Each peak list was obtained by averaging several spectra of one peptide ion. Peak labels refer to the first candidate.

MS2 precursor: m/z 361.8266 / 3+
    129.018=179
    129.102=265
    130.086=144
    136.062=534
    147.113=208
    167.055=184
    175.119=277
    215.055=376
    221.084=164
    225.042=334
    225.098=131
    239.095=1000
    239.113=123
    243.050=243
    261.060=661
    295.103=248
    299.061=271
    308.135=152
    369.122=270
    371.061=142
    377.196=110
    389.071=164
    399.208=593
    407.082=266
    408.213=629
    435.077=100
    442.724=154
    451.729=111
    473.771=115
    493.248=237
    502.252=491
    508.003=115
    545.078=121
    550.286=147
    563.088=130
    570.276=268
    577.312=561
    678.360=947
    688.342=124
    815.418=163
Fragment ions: {"175.119": "y1", "377.196": "y3", "577.312": "y5", "678.360": "y6", "815.418": "y7", "408.213": "y7²⁺", "451.729": "y8²⁺", "399.208": "y7-H2O²⁺", "442.724": "y8-H2O²⁺", "308.135": "b3-H3PO4"}
Shortlist:
1. T[Phospho]SHTSIMAR (prob. 0.65)
2. TS[Phospho]HTSIMAR (prob. 0.30)
These differ only in where the modification sits.
Species: Escherichia coli

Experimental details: Species sampled: Escherichia coli. Ions fragmented via HCD.